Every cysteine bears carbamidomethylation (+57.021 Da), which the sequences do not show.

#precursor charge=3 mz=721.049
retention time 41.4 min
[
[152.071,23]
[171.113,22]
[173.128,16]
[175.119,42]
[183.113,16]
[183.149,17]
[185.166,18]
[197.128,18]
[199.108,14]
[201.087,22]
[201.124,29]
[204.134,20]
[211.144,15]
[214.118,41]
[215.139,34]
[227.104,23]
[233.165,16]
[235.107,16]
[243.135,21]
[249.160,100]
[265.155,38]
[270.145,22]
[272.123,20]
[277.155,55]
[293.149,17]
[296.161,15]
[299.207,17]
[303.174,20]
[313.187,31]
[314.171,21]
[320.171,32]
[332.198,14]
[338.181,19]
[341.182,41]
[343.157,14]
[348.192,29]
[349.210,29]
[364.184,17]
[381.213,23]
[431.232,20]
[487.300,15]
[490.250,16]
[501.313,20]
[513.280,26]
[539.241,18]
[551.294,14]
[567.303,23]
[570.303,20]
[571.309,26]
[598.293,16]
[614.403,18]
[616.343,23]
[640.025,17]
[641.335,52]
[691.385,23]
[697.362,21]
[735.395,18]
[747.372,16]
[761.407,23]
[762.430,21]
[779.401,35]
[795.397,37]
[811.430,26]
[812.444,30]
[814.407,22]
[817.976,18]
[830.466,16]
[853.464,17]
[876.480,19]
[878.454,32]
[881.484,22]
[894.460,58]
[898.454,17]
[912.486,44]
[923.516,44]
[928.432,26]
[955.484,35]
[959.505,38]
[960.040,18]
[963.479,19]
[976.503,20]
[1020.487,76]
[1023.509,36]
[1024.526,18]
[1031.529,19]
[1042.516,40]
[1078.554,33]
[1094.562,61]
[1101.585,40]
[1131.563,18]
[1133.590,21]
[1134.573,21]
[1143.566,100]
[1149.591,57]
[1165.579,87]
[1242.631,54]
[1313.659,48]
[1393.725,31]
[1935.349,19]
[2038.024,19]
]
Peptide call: ISHPVYALFIGSDIKEESR [confident, 99%]
Modified residues: none; Theoretical neutral mass: 2160.1215 Da; Neutral mass: 2160.125 Da
Identified fragments: 1020.487 = y9 | 912.486 = y16^2 | 175.119 = y1 | 320.171 = b3-H2O | 1393.725 = y12 | 812.444 = b15-H2O^2 | 201.124 = b2 | 567.303 = y10^2 | 381.213 = y6^2 | 761.407 = y6 | 814.407 = y14^2 | 881.484 = b8 | 697.362 = b6 | 1133.590 = y10 | 338.181 = b3 | 963.479 = y8 | 1024.526 = y18^2 | 183.113 = b2-H2O | 173.128 = a2
Apparently also in the isolation window: KAVTSGYWNLFR (2+), giving 299.207 = b3 | 735.395 = y5 | 898.454 = y6 | 955.484 = y7 | 1042.516 = y8 | 1143.566 = y9 | 1242.631 = y10 | 1313.659 = y11

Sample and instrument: The study covers Anaerostipes caccae and Pseudoramibacter alactolyticus. Experimental condition: material: cells; time: mid-exponential phase. Proteolysis was carried out with trypsin. Mass spectrometer Q Exactive, fragmentation HCD.